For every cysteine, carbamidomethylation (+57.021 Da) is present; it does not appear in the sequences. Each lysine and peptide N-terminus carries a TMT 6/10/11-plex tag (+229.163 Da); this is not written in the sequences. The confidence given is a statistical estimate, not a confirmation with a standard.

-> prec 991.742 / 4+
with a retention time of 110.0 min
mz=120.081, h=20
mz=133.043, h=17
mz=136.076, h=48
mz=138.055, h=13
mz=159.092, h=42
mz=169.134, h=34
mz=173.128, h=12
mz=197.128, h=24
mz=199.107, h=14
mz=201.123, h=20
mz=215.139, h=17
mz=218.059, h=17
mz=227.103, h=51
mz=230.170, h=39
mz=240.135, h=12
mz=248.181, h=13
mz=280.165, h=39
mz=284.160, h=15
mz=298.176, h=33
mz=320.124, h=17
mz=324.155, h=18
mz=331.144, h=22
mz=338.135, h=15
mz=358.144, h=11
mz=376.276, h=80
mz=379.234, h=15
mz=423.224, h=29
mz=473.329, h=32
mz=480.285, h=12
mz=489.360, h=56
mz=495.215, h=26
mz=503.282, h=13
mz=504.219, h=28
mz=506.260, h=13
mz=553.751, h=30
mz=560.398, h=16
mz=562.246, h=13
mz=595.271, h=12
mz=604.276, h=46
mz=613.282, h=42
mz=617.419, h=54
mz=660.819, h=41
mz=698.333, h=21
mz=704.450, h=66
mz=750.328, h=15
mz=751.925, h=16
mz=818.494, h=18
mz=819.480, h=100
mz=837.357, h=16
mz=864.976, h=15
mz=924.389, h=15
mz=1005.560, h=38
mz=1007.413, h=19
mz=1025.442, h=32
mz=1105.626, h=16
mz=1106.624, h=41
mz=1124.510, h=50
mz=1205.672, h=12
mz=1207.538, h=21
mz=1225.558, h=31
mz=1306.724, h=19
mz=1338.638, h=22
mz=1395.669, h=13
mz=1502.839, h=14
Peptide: CGDTSSSTVTLGCLVSSYMPEPVTVTWN[Deamidated]SGALK (98%)
PTMs: deamidation on N28 | Molecular formula: C165[13C]8H277N39[15N]2O58S3 | Calculated monoisotopic mass: 3962.9357 Da | Matched intensity: 72% | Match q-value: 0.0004 | Source protein: Ig-like domain-containing protein (A0A3Q1LPG0) | Protein's organism: Bos taurus | Measured neutral mass: 3962.939 Da | Residues the ladder does not order: C1-D3, T4-S5, C13-M19, P20-E21, P22-V23, V25-T26
Peak labels:
mz=120.081, h=20, ann=?
mz=133.043, h=17, ann=imm C(cam)
mz=136.076, h=48, ann=imm Y
mz=138.055, h=13, ann=?
mz=159.092, h=42, ann=imm W
mz=169.134, h=34, ann=int. PV-28
mz=173.128, h=12, ann=int. TV-28
mz=197.128, h=24, ann=int. PV
mz=199.107, h=14, ann=int. PE-28
mz=201.123, h=20, ann=int. TV
mz=215.139, h=17, ann=int. TL
mz=218.059, h=17, ann=int. GC
mz=227.103, h=51, ann=int. PE
mz=230.170, h=39, ann=cleaved tag
mz=240.135, h=12, ann=?
mz=248.181, h=13, ann=?
mz=280.165, h=39, ann=int. PVT-18
mz=284.160, h=15, ann=?
mz=298.176, h=33, ann=int. PVT
mz=320.124, h=17, ann=int. SSY-18
mz=324.155, h=18, ann=int. PEP
mz=331.144, h=22, ann=int. LGC
mz=338.135, h=15, ann=int. SSY
mz=358.144, h=11, ann=int. MPE
mz=376.276, h=80, ann=y1
mz=379.234, h=15, ann=?
mz=423.224, h=29, ann=int. PEPV
mz=473.329, h=32, ann=?
mz=480.285, h=12, ann=?
mz=489.360, h=56, ann=y2
mz=495.215, h=26, ann=?
mz=503.282, h=13, ann=y7^2
mz=504.219, h=28, ann=?
mz=506.260, h=13, ann=?
mz=553.751, h=30, ann=?
mz=560.398, h=16, ann=y3
mz=562.246, h=13, ann=b3
mz=595.271, h=12, ann=?
mz=604.276, h=46, ann=?
mz=613.282, h=42, ann=?
mz=617.419, h=54, ann=y4
mz=660.819, h=41, ann=?
mz=698.333, h=21, ann=?
mz=704.450, h=66, ann=y5
mz=750.328, h=15, ann=b5
mz=751.925, h=16, ann=y12^2
mz=818.494, h=18, ann=?
mz=819.480, h=100, ann=y6
mz=837.357, h=16, ann=b6
mz=864.976, h=15, ann=y14^2
mz=924.389, h=15, ann=b7
mz=1005.560, h=38, ann=y7
mz=1007.413, h=19, ann=?
mz=1025.442, h=32, ann=b8
mz=1105.626, h=16, ann=?
mz=1106.624, h=41, ann=?
mz=1124.510, h=50, ann=b9
mz=1205.672, h=12, ann=y9
mz=1207.538, h=21, ann=b10-18
mz=1225.558, h=31, ann=b10
mz=1306.724, h=19, ann=y10
mz=1338.638, h=22, ann=b11
mz=1395.669, h=13, ann=b12
mz=1502.839, h=14, ann=y12

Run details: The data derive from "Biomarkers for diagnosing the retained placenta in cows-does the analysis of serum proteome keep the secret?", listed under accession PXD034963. Species of origin: Bos taurus. Recorded for this sample: material: serum; time: 12-24 h after calving; mixed groups: retained placenta and physiologic puerperium samples plus pooled internal standard. Protease used: trypsin. Instrument | Q Exactive.